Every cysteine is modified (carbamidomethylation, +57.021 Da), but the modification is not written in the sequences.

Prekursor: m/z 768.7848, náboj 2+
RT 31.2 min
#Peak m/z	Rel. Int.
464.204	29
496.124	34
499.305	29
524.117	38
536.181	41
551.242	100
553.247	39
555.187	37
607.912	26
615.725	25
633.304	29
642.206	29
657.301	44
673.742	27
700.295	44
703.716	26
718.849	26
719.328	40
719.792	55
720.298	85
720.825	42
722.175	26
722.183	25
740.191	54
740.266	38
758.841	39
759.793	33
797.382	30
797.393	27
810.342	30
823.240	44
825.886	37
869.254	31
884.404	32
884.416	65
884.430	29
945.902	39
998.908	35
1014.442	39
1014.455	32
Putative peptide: S[Phospho]LY[Phospho]ESFVSSSDR
Match probability: 0.90
PTMs: phosphorylation on S1 and phosphorylation on Y3 | Share of listed intensity explained: 42% | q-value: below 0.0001 | Taxon: Homo sapiens | Order taken from the database: S1-Y3, F6-V7, S9-R12
Annotated peaks:
464.20 → y4
551.24 → y5
797.38 → y7
884.42 → y8
524.12 → b3
740.19 → b5
555.19 → b4-H3PO4
642.21 → b5-H3PO4
722.18 → b5-H2O
869.25 → b6-H2O
496.12 → a3
719.79 → precursor-H3PO4^2
759.79 → precursor-H2O^2
720.30 → precursor-H3PO4^2+i

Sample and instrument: Sample source (organism): Homo sapiens. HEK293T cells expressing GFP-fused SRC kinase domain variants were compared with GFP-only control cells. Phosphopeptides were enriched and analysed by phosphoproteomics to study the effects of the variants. The protease here was trypsin.